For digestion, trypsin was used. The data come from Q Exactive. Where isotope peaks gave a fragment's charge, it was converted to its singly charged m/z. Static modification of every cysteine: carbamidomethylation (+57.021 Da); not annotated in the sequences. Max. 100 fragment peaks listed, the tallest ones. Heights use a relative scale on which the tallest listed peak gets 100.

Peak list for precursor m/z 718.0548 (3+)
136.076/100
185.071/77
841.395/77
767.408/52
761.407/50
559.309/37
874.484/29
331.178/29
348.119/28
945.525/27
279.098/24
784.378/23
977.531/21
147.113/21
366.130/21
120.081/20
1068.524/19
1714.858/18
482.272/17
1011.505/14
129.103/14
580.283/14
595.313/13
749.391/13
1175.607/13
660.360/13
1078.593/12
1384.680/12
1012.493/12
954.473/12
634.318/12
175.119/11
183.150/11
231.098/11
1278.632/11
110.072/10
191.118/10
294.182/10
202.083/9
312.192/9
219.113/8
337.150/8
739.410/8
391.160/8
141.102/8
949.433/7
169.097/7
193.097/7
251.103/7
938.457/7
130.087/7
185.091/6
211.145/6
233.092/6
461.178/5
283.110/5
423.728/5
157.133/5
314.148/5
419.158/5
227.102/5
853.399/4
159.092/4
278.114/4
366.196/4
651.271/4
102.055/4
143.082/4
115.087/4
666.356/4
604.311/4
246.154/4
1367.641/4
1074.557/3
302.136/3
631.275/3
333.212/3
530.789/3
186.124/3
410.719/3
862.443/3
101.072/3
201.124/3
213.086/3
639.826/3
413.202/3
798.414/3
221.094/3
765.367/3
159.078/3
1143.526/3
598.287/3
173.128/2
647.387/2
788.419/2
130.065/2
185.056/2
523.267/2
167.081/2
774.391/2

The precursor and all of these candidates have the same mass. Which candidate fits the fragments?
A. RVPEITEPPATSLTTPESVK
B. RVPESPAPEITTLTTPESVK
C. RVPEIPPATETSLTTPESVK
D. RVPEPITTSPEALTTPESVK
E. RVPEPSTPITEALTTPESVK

The answer is E. Matched b and y ions stand at 8 for A, 9 for B, 8 for C, 12 for D and 16 for E.

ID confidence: near certain
Peak labels:
102.055,imm. E
120.081,b2-NH3^2+
129.103,y1-H2O
130.087,y1-NH3
147.113,y1
294.182,internal TPI-H2O
302.136,internal TEA
312.192,internal TPI
333.212,y3
413.202,internal PESV
423.728,b8-H2O^2+
482.272,b4
530.789,b10-H2O^2+
559.309,y5
595.313,b11-H2O^2+
604.311,b11^2+
639.826,b12^2+
660.360,y6
666.356,b6
739.410,a7
749.391,b7-H2O
761.407,y7
767.408,b7
788.419,b15-H2O^2+
874.484,y8
945.525,y9
977.531,b9
1074.557,y10
1078.593,b10
1175.607,y11